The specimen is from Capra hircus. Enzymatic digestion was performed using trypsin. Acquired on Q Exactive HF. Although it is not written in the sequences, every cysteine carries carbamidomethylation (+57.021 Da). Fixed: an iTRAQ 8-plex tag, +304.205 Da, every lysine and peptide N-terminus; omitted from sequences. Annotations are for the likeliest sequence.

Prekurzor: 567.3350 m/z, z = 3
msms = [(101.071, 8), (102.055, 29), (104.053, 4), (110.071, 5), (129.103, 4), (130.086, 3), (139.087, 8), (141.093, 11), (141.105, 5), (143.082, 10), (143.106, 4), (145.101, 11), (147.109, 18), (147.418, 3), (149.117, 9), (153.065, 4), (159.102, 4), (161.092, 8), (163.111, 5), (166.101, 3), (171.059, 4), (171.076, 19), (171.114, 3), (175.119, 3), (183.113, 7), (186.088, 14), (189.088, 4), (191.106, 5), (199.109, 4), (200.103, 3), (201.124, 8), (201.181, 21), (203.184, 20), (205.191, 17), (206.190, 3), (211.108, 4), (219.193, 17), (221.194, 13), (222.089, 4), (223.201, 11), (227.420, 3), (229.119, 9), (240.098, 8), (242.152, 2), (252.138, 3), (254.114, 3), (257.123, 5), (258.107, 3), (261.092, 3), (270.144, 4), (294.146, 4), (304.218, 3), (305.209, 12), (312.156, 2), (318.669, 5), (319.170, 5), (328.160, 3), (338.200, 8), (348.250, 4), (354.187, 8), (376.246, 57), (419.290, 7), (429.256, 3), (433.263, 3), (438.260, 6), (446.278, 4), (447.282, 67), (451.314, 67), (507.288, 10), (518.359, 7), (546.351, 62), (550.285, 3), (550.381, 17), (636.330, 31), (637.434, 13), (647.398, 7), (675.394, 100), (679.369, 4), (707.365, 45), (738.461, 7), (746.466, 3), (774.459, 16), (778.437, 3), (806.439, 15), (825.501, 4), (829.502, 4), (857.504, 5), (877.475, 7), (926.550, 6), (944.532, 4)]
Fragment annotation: 451.314: y1 | 550.381: y2 | 738.461: y4 | 825.501: y5 | 376.246: b1 | 447.282: b2 | 546.351: b3 | 675.394: b4 | 774.459: b5 | 857.504: b6-H2O | 944.532: b7-H2O | 348.250: a1 | 419.290: a2 | 518.359: a3 | 647.398: a4 | 746.466: a5 | 102.055: immonium E | 305.209: intact tag
Assignment: AAVEVTSTSVK
Confidence: confident
Mods: only the fixed ones | Chemical formula: C60[13C]14H130N18[15N]2O24 | Calculated monoisotopic mass: 1698.9977 Da | Observed mass: 1698.983 Da | Residues the ladder does not order: T8-S9